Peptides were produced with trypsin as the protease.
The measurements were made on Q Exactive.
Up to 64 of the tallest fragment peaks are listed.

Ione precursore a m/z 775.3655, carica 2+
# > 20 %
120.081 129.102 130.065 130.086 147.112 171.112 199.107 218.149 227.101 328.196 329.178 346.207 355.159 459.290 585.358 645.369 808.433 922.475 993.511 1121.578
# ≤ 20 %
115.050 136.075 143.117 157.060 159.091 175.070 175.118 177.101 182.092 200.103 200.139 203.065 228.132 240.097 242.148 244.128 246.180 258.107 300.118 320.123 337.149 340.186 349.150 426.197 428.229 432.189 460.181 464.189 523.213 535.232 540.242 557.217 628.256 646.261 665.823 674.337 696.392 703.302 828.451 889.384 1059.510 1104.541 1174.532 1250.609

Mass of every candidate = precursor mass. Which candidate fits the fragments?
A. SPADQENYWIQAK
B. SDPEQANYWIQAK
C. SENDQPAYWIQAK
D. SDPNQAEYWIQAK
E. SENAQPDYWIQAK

Answer: B
Matches among the b and y ions: 8 for A, 15 for B, 6 for C, 10 for D and 6 for E.

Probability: 99%
Peak labels: y1 147.112; y2 218.149; y3 346.207; y4 459.290; y5 645.369; y6 808.433; y7 922.475; y8 993.511; y9 1121.578; y10 1250.609; y11(2+) 674.337; b2 203.065; b3 300.118; b5 557.217; b6 628.256; y1-H2O 129.102; y1-NH3 130.086; y2-H2O 200.139; y3-H2O 328.196; y3-NH3 329.178; y9-NH3 1104.541; y11-NH3(2+) 665.823; a2 175.070; int(PE-CO) 199.107; int(QA) 200.103; int(PE) 227.101; int(EQ-H2O) 240.097; int(IQ) 242.148; int(EQ) 258.107; int(PEQ-H2O) 337.149; int(ANY) 349.150; int(PEQ) 355.159; int(PEQA) 426.197; int(WIQ) 428.229; int(NYW) 464.189; int(ANYW) 535.232; int(PEQAN) 540.242; int(PEQANY) 703.302; Imm-Y 136.075; Imm-W 159.091
Likely interfering peptide: VAGFDC[+57.0215]ADQPLEVK (2+), giving b2 171.112; b3 228.132; y2 246.180; y5 585.358; y9 1059.510; y10 1174.532